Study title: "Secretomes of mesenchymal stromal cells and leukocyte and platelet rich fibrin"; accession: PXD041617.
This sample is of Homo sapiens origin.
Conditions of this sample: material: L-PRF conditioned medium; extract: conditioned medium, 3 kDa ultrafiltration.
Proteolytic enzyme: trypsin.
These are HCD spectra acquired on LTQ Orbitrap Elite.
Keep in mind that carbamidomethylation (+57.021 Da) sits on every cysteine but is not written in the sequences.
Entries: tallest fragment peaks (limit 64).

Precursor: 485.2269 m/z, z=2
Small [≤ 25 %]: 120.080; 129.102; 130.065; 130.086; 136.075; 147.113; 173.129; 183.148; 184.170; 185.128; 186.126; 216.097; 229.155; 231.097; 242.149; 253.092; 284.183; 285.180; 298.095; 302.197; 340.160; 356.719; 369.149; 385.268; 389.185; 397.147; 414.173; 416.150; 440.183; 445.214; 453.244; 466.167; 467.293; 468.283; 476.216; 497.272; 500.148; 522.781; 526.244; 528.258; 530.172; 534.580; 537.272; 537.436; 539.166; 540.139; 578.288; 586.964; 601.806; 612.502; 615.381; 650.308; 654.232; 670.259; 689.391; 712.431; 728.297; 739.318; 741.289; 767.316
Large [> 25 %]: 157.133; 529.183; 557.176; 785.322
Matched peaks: 157.133 a2, 185.128 b2, 229.155 y2, 242.149 b3, 389.185 y3, 397.147 int GSDH, 476.216 precursor-18^2, 526.244 y4, 728.297 y6, 741.289 b7, 767.316 y7-18, 785.322 y7
Sequences that fit: {"ALGSDHCPI": "98%"}
Mass error: +0.7 ppm; Explained intensity: 40%; Bond coverage: 5 of 8; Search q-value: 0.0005; Source protein: DNA repair nuclease/redox regulator APEX1 (APEX1, P27695); Protein positions: 304-312; Taxon: Homo sapiens; Specificity: one end was not made by the enzyme